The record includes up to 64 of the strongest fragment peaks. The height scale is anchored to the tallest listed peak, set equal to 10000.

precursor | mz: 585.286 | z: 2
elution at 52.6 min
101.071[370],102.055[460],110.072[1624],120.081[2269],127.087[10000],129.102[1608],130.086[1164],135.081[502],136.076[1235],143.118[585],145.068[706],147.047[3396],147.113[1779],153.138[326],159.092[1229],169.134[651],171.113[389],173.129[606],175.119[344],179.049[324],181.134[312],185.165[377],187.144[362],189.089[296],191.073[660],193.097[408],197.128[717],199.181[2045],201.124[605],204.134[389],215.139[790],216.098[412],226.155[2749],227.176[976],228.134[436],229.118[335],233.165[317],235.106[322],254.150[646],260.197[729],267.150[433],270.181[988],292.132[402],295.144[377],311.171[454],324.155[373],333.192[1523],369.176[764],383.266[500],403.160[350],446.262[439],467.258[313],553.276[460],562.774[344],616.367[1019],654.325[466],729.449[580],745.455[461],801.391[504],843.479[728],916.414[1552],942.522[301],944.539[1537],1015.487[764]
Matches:
#1 (cam)-PVDFTGYWK (very likely)
Modifications: carbamidomethylation on the N-terminus
Chemical formula: C57H76N12O15
Calculated mass: 1168.5553 Da
Matched intensity: 49%
Cleavages seen: 7 of 8
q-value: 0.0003
Protein: Retinol-binding protein 1 (RBP1, P09455)
Location: 2-10
Protein's organism: Homo sapiens
Neutral mass: 1168.557 Da
Peak identities: immonium F at 120.081 | a1 at 127.087 | y1-H2O at 129.102 | y1-NH3 at 130.086 | immonium Y at 136.076 | y1 at 147.113 | immonium W at 159.092 | a2 at 226.155 | b2 at 254.150 | y2 at 333.192 | b3 at 369.176 | y4 at 553.276 | y5 at 654.325 | y6 at 801.391 | y7 at 916.414 | y8 at 1015.487

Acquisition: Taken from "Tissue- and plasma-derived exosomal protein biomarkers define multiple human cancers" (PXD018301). Species in the dataset: Homo sapiens and Mus musculus. Conditions of this sample: strain: 4T1 (breast cancer cell line); material: exosomes from cell culture supernatant; extract: sequential ultracentrifugation, tryptic digest. Enzyme used for proteolysis: trypsin. Fragmentation type: HCD.